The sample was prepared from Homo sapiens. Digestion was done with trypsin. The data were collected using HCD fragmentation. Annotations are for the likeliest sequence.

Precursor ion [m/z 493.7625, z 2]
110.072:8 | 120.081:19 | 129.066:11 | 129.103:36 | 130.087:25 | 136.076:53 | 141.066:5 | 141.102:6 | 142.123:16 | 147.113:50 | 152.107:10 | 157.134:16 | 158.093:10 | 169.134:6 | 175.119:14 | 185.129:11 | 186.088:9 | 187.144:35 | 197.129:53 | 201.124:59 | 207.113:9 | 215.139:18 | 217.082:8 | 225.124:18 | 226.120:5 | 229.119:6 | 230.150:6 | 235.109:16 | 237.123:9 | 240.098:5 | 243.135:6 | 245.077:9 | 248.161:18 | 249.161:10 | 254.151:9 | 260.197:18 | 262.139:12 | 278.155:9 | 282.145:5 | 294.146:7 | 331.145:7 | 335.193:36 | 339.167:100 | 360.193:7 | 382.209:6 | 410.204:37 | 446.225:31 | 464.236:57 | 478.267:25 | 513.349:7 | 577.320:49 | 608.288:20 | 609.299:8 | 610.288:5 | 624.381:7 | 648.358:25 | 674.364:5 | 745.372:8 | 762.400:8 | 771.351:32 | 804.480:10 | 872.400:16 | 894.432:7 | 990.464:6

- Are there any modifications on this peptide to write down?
  Yes, the peptide has cyclisation to pyroglutamate on the N-terminus.

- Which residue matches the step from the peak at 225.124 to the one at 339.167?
  Observed 114.043, residue mass 114.043, matched to asparagine (N).

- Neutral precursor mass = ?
  Neutral mass: 985.510 Da; formula: (m/z − 1.00728) × 2.

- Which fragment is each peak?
  b3+ 339.167 | y4+ 464.236 | a2+ 197.129 | y1+ 147.113 | y5+ 577.320 | b4+ 410.204 | y3+ 335.193 | y1-H2O+ 129.103 | y4-H2O+ 446.225 | y1-NH3+ 130.087 | y6+ 648.358 | int IE-CO 215.139 | b2+ 225.124 | y2+ 248.161 | int AI-CO 157.134 | int AI 185.129 | int NA-CO 158.093 | int NA 186.088 | b2-H2O+ 207.113 | int ES 217.082 | y7+ 762.400 | y7-NH3+ 745.372 | int IE 243.135 | a4+ 382.209 | y2-H2O+ 230.150

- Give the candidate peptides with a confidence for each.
  [Gln->pyro-Glu]-QLNAIESTK, 0.99